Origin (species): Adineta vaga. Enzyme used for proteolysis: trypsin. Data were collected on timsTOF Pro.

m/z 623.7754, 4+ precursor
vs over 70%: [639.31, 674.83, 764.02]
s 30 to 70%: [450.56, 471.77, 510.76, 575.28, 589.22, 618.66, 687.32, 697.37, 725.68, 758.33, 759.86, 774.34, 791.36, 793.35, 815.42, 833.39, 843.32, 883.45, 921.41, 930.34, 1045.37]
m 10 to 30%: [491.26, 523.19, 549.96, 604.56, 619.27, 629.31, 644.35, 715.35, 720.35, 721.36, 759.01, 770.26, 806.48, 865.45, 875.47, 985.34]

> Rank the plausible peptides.
1. DSDDRPDEDVAQEHWSNHLAR (almost certain)

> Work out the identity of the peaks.
y8 2+ 510.76, b9 2+ 523.19, y9 2+ 575.28, b5 589.22, parent-H2O 4+ 619.27, y10 2+ 639.31, y11 2+ 674.83, y17 3+ 687.32, y6 697.37, y12-H2O 2+ 715.35, y18 3+ 725.68, y19 3+ 764.02, y7-H2O 865.45, y7 883.45, b8 930.34, b9 1045.37

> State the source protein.
ubiquitinyl hydrolase 1 (EDS130_LOCUS357, A0A813MLP3, Adineta ricciae), residues 849 to 869; it is shared, with other genes numbering 2.